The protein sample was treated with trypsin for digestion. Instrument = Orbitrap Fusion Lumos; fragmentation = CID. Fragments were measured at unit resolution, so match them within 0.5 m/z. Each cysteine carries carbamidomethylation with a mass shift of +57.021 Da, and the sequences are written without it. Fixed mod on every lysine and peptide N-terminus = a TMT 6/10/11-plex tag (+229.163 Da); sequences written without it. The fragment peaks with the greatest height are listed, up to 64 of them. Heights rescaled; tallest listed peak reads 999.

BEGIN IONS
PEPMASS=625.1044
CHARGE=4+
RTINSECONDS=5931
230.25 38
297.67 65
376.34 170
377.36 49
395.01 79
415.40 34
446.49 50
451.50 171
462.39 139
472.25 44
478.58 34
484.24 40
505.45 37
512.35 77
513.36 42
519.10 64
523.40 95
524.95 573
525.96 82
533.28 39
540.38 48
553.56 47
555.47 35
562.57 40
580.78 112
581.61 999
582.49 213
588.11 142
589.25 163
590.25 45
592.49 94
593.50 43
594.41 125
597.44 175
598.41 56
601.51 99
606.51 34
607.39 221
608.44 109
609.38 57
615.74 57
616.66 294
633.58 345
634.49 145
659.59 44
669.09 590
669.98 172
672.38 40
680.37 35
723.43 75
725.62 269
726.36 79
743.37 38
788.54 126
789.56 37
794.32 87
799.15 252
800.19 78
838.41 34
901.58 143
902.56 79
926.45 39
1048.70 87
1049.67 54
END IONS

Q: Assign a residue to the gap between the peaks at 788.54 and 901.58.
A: They sit 113.04 apart, and that matches leucine or isoleucine (L/I) (residue mass 113.08).

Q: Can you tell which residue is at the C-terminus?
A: K (lysine).

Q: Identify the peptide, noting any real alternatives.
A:
#1 LLFQGLFLAPQM(ox)VAEAM(ox)K (prob. 99%)

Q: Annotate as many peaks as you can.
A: 376.34 [y1+], 523.40 [y2+], 594.41 [y3+], 723.43 [y4+], 633.58 [y9++], 669.09 [y10++], 725.62 [y11++], 799.15 [y12++], 788.54 [b5+], 901.58 [b6+], 451.50 [b6++], 1048.70 [b7+], 524.95 [b7++], 581.61 [b8++], 505.45 [y2-H2O+], 377.36 [y1+ isotope], 789.56 [b5+ isotope], 902.56 [b6+ isotope], 1049.67 [b7+ isotope]